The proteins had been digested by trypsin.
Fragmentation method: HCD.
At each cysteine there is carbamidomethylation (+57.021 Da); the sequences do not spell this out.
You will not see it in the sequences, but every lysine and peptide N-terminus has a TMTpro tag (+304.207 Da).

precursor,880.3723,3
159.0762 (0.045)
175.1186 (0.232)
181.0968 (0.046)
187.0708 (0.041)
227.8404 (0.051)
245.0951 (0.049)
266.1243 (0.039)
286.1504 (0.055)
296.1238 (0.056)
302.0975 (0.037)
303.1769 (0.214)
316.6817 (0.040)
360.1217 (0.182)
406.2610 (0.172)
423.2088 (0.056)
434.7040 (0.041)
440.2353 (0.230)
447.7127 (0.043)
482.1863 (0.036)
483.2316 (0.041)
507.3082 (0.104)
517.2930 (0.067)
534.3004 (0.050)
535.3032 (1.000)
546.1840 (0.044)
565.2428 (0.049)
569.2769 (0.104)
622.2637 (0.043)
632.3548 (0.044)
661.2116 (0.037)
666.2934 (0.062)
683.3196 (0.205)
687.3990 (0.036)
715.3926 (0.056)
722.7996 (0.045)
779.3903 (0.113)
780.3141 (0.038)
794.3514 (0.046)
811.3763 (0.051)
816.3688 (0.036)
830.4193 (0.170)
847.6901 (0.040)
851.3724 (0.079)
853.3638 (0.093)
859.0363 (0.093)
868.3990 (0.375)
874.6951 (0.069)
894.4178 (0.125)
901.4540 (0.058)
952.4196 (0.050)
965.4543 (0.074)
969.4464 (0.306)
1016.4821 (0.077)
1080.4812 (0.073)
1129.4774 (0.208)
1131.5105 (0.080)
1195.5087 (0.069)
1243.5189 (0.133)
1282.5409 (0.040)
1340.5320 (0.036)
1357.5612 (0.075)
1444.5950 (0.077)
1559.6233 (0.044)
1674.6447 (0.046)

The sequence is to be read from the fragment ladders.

A precursor at m/z 880.3723 with charge 3+ means a neutral mass of 2638.095 Da.

From the C-terminus, the y series, with water plus one proton (19.018) as its origin:
y1 175.1186: +156.1008 = R
y2 303.1769: +128.0583 = Q
y3 440.2353: +137.0584 = H
y4 569.2769: +129.0416 = E
y5 683.3196: +114.0427 = N
y6 811.3763: +128.0567 = Q
y7 868.3990: +57.0227 = G
y8 969.4464: +101.0474 = T
y9 1129.4774: +160.0310 = C(+57.02)
y10 1243.5189: +114.0415 = N
y11 1357.5612: +114.0423 = N
y12 1444.5950: +87.0338 = S
y13 1559.6233: +115.0283 = D
y14 1674.6447: +115.0214 = D
Intact peptide (MH+) less the final y ion: 964.46 = residues not identified by this step

b series from the N-terminal end, starting value H+ (1.007):
b1 406.2610: +405.2537 = T with the terminal +304.21
b2 535.3032: +129.0422 = E
b3 632.3548: +97.0516 = P
b4 779.3903: +147.0355 = M(+15.99)
b5 894.4178: +115.0275 = D
b6 965.4543: +71.0365 = A
b7 1080.4812: +115.0269 = D
b8 1195.5087: +115.0275 = D
b9 1282.5409: +87.0322 = S

The match is TEPM[Oxidation]DADDSNNCTGQNEHQR (calculated mass 2638.094 Da).

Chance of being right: 99%
Fragment ions:
159.0762  internal-TG
175.1186  y1
187.0708  internal-DA
245.0951  internal-PM[Oxidation]
266.1243  internal-HQ
286.1504  y2-NH3
302.0975  internal-DAD
303.1769  y2
360.1217  internal-PM[Oxidation]D
406.2610  b1
423.2088  y3-NH3
434.7040  y7²⁺
440.2353  y3
507.3082  a2
517.2930  b2-H2O
535.3032  b2
546.1840  internal-PM[Oxidation]DAD
565.2428  y9²⁺
569.2769  y4
622.2637  y10²⁺
632.3548  b3
661.2116  internal-PM[Oxidation]DADD
666.2934  y5-NH3
683.3196  y5
715.3926  b4-CH4SO
722.7996  y12²⁺
779.3903  b4
780.3141  y13²⁺
794.3514  y6-NH3
811.3763  y6
830.4193  b5-CH4SO
851.3724  y7-NH3
859.0363  parent-CH4SO³⁺
868.3990  y7
874.6951  parent-NH3³⁺
894.4178  b5
901.4540  b6-CH4SO
952.4196  y8-NH3
965.4543  b6
969.4464  y8
1016.4821  b7-CH4SO
1080.4812  b7
1129.4774  y9
1131.5105  b8-CH4SO
1195.5087  b8
1243.5189  y10
1282.5409  b9
1340.5320  y11-NH3
1357.5612  y11
1444.5950  y12
1559.6233  y13
1674.6447  y14